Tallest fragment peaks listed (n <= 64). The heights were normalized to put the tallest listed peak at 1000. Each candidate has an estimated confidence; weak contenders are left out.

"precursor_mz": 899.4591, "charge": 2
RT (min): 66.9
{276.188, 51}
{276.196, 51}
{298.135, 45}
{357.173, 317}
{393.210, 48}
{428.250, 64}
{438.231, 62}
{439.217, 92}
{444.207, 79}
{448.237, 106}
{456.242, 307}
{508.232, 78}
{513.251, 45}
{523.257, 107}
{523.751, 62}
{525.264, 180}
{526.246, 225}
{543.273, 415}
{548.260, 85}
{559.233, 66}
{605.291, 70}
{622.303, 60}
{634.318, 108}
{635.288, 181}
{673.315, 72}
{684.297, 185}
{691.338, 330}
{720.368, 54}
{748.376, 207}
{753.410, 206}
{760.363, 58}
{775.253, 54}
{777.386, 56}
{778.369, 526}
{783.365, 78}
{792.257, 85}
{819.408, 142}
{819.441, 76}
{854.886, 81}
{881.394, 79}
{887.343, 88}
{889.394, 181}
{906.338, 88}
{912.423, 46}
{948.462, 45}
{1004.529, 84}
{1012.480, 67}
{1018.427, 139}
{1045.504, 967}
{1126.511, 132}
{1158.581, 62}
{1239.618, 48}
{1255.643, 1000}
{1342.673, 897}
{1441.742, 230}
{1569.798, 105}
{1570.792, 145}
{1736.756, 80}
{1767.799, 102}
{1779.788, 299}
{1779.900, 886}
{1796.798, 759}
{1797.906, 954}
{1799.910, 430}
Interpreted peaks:
| m/z | ion |
|---|---|
| 548.26 | y4 |
| 635.29 | y5 +S |
| 748.38 | y6 +L |
| 819.41 | y7 +A |
| 948.46 | y8 +E |
| 1045.50 | y9 +P |
| 523.26 | y9++ |
| 1158.58 | y10 +L |
| 1255.64 | y11 +P |
| 1342.67 | y12 +S |
| 1441.74 | y13 +V |
| 1570.79 | y14 +E |
| 357.17 | b3 +QVE |
| 456.24 | b4 +V |
| 543.27 | b5 +S |
| 753.41 | b7 +PL |
| 777.39 | y14-NH3++ |
| 438.23 | b4-H2O |
| 439.22 | b4-NH3 |
| 525.26 | b5-H2O |
| 526.25 | b5-NH3 |
| 428.25 | a4 |
| 1797.91 | prec |
Proposed peptides:
* QVEVSPLPEALSNC(cam)VR (prob. 99%)
Modifications: carbamidomethylation on C14 | Formula: C76H128N22O26S | Calculated monoisotopic mass: 1796.9091 Da | Precursor error: -3.0 ppm | Cleavages seen: 11 of 15 | Source protein: Ectonucleotide pyrophosphatase/phosphodiesterase 2 (enpp2, A0A8D0CTZ1) | Residues: 623-638 | Neutral mass: 1796.904 Da
Likely co-fragmented peptide: SNELDLNTQVTC(cam)EFK [z=2] - b4 444.21, b5 559.23, y5 684.30, y6 783.37, y9 1126.51

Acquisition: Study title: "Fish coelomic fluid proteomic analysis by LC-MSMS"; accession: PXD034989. Peptides were produced with trypsin as the protease. The measurements were made on timsTOF Pro.